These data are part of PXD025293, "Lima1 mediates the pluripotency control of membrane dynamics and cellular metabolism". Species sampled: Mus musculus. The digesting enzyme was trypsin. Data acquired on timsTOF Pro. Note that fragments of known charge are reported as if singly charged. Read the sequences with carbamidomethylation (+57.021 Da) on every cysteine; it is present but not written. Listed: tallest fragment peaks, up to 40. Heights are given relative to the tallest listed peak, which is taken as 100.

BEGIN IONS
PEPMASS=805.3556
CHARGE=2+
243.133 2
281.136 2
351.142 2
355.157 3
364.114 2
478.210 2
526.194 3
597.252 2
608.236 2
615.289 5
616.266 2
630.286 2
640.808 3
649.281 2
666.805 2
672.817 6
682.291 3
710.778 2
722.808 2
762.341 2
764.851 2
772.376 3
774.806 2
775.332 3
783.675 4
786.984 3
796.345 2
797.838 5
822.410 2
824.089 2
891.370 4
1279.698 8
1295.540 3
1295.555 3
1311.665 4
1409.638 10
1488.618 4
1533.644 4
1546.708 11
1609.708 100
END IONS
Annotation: b4-NH3 at 355.157 | y4 at 478.210 | y6 at 762.341 | prec-H2O^2+ at 796.345 | y7 at 891.370 | y11 at 1295.555 | prec at 1609.708
Call: SNIGLSM(ox)EFHGNCK [moderate, 75%]; something else [very weak, 25%]
Measured neutral mass: 1608.697 Da